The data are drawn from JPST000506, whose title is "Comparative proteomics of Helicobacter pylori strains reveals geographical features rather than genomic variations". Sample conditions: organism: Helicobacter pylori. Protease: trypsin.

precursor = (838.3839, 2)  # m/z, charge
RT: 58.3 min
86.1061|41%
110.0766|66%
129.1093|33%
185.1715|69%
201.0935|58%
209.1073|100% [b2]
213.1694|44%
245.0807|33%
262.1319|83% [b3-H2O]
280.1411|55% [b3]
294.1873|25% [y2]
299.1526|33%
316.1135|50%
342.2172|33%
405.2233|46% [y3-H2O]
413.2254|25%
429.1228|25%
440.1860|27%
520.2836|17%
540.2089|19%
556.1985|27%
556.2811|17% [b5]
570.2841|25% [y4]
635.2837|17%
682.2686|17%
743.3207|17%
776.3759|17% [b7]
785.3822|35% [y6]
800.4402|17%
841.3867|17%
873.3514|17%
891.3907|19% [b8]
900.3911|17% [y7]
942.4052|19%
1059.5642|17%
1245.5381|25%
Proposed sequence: HAALYYGDSQFEFK (confidence 0.99)
Modifications: none
Chemical formula: C79H106N18O23
Monoisotopic mass: 1674.7678 Da
Error: -8.7 ppm
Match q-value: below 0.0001
Source protein: Urease accessory protein UreE (ureE, Q9S0Q3)
Species: Helicobacter pylori